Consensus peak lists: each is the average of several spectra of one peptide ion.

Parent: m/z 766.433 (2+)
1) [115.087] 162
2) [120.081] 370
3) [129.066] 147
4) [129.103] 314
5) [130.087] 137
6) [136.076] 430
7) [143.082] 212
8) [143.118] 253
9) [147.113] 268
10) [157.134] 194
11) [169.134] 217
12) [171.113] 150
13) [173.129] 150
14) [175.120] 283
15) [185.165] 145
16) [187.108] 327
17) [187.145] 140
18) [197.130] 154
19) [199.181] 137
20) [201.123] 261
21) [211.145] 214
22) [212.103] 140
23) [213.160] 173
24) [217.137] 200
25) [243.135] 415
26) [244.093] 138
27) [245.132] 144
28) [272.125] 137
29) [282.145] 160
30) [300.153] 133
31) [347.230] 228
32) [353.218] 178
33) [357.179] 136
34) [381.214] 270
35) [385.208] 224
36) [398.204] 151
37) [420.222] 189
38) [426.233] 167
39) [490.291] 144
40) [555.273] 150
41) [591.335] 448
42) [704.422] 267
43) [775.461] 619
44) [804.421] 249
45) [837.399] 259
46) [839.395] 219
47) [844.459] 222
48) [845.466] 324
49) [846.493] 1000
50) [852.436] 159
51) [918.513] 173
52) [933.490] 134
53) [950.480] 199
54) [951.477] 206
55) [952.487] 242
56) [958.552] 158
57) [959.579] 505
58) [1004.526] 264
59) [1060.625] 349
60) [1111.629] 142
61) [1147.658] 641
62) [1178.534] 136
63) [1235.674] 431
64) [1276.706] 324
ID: AALESTLAAITE(me)SLK 0.99
Modified residues: methylation on E12; Formula: C67H118N16O24; Bonds covered: 12 of 14; Order not fixed by the main ion series: S13-L14
Peaks accounted for: 115.087 [a2], 129.103 [y1-H2O], 130.087 [y1-NH3], 143.082 [b2], 147.113 [y1], 347.230 [y3], 385.208 [b4], 490.291 [y4], 555.273 [b6-H2O], 591.335 [y5], 704.422 [y6], 775.461 [y7], 846.493 [y8], 959.579 [y9], 1060.625 [y10], 1147.658 [y11], 1276.706 [y12]

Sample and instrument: Origin (species): Escherichia coli. These are HCD spectra.